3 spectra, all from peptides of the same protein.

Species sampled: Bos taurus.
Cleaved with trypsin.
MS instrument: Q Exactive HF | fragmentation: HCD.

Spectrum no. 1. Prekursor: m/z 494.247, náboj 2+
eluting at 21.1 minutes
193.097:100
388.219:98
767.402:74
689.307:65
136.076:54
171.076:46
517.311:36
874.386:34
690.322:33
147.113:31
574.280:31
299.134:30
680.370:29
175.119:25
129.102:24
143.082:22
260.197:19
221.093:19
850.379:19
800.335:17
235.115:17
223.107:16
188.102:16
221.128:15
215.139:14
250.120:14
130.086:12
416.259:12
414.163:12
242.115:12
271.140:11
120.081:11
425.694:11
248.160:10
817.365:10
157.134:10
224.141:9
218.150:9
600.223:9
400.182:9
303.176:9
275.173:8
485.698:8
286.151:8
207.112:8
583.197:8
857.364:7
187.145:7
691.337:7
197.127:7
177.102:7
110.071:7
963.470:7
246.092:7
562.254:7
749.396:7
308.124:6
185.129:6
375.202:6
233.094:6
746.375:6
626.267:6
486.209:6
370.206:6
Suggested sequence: GYSYTLQR
How sure: confident
Next best: none
Identified fragments: y1 (175.119), y2 (303.176), y3 (416.259), y4 (517.311), y5 (680.370), y6 (767.402), b2 (221.093), b3 (308.124), y2-NH3 (286.151), y6-H2O (749.396), y6-H2O(2+) (375.202), a2 (193.097), internal YSY (414.163), imm(Y) (136.076)

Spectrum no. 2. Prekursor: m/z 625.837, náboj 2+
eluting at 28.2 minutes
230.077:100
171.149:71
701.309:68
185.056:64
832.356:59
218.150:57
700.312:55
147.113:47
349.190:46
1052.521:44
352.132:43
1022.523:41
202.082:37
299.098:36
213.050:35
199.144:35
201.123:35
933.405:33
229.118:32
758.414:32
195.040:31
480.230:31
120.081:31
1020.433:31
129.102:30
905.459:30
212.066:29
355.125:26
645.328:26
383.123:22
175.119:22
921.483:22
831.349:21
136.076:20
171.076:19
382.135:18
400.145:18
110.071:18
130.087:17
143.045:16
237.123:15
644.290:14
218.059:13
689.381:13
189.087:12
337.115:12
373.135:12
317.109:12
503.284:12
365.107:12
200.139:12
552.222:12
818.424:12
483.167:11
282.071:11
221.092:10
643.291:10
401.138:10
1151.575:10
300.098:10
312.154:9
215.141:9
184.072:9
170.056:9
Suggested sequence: VVFSESVQVEK
How sure: confident
Next best: none
Identified fragments: y1 (147.113), y4 (503.284), y6 (689.381), y7 (818.424), y8 (905.459), y9 (1052.521), b2 (199.144), y1-H2O (129.102), y1-NH3 (130.087), a2 (171.149), imm(F) (120.081)
Looks chimeric with: VETYLNENLR [z=2] - y1 (175.119), b2 (229.118), y5 (645.328), y6 (758.414), y7 (921.483), y8 (1022.523), y9 (1151.575)

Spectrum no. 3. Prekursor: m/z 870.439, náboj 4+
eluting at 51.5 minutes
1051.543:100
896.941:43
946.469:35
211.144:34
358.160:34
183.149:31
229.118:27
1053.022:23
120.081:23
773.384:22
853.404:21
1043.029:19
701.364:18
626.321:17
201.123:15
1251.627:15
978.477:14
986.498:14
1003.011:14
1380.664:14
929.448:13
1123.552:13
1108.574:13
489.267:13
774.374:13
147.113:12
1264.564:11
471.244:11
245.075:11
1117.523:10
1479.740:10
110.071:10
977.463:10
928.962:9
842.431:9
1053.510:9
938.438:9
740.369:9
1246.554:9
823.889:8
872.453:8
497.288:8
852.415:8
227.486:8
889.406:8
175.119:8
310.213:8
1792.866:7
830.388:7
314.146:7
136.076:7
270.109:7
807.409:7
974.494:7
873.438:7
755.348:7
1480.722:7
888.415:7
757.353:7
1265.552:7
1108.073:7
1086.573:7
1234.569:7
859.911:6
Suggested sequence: LDELSSQGFGTELPLVGQQVEQHNVFHNEVK
How sure: confident
Next best: none
Identified fragments: y1 (147.113), y4 (489.267), y5 (626.321), y6 (773.384), y7 (872.453), y8 (986.498), y9 (1123.552), y10 (1251.627), y11 (1380.664), y12 (1479.740), y12(2+) (740.369), y15 (1792.866), y15(2+) (896.941), y16(2+) (946.469), y17(2+) (1003.011), y18(2+) (1051.543), y18(3+) (701.364), y19(2+) (1108.073), y26(3+) (974.494), b2 (229.118), b3 (358.160), b4 (471.244), b8 (830.388), b9 (977.463), b12 (1264.564), y14-NH3(2+) (859.911), y15-NH3(2+) (888.415), y18-NH3(2+) (1043.029), b7-H2O (755.348), b11-H2O (1117.523), b12-H2O (1246.554), a2 (201.123), internal LP-CO (183.149), internal LP (211.144), internal DE (245.075), internal PLV (310.213), internal GQQ (314.146), imm(H) (110.071), imm(F) (120.081), y19(2+) M+1 (1108.574)

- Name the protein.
  Periplakin (PPL, F1N2K8).